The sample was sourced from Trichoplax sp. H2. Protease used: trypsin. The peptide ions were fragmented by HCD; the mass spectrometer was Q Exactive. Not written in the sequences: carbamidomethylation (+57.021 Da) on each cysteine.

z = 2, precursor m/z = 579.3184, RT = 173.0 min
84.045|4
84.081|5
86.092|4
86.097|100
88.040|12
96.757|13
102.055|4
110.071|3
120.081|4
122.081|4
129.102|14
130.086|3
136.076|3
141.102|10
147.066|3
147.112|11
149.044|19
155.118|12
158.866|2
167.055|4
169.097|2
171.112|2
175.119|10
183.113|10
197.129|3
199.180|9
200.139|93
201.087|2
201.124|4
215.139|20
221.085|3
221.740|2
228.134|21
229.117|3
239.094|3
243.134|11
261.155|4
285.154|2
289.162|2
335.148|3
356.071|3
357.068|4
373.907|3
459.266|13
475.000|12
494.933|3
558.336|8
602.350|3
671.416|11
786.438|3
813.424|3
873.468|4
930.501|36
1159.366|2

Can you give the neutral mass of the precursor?
In daltons, 1156.622, from (m/z − 1.00728) × 2.

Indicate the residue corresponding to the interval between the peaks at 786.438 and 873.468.
The spacing comes out at 87.030. That corresponds to serine (S), residue mass 87.032.

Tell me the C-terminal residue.
Residue: arginine (R).

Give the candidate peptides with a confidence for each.
NIGSDLVGLNR (99%)

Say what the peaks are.
imm L/I (86.10); imm D (88.04); internal-IG (171.11); y1 (175.12); a2 (200.14); internal-DL-CO (201.12); b2 (228.13); internal-DL (229.12); b3 (285.15); y2 (289.16); y4 (459.27); y5 (558.34); y6 (671.42); y7 (786.44); y8 (873.47); y9 (930.50)

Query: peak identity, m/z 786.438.
It is y7 at m/z 786.438: the last 7 residues (DLVGLNR), charge 1+.